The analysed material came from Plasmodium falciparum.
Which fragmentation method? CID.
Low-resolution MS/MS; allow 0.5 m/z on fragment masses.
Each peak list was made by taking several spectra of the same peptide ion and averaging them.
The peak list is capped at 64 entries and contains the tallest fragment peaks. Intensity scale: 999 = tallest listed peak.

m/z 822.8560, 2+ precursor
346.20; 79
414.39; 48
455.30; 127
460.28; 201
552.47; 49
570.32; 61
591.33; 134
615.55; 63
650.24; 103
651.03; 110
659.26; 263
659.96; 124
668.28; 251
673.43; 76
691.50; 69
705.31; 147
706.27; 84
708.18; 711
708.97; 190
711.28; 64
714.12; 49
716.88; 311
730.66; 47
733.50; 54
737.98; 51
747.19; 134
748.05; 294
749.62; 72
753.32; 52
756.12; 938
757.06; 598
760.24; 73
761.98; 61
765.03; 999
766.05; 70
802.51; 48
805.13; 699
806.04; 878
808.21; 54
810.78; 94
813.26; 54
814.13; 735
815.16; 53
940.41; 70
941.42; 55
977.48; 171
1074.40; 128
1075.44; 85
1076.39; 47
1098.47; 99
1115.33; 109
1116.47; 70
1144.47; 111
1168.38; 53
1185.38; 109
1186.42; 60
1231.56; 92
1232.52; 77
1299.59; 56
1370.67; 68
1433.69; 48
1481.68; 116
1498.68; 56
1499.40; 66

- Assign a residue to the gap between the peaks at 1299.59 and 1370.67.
  The distance between the peaks is 71.08, which fits the residue mass of alanine (A), 71.04.

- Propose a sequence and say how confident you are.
  IVSNSS[+79.9663]GTNNMNAQK
Est. probability: 0.90
Could also be: IVSNS[+79.9663]SGTNNMNAQK, probability 0.10
Positional isomers that this scan does not fully resolve.

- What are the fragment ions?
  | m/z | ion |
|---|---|
| 346.20 | y3 |
| 414.39 | b4 |
| 460.28 | y4 |
| 570.32 | b6-H3PO4 |
| 591.33 | y5 |
| 650.24 | b6-H2O |
| 668.28 | b6 |
| 673.43 | y12++ |
| 705.31 | y6 |
| 706.27 | y6 iso1 |
| 716.88 | y13++ |
| 814.13 | p-H2O++ |
| 940.41 | b9 |
| 977.48 | y9 |
| 1144.47 | y10 |
| 1168.38 | b11-NH3 |
| 1185.38 | b11 |
| 1186.42 | b11 iso1 |
| 1231.56 | y11 |
| 1232.52 | y11 iso1 |
| 1299.59 | b12 |
| 1370.67 | b13 |
| 1433.69 | y14-H3PO4 |
| 1481.68 | b14-NH3 |
| 1498.68 | b14 |

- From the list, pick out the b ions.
  b4, b6, b9, b11, b12, b13 and b14.

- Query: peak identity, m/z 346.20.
  m/z 346.20 is y3: the last 3 residues (AQK), charge 1+.

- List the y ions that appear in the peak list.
  y3, y4, y5, y6, y9, y10, y11, y12 and y13.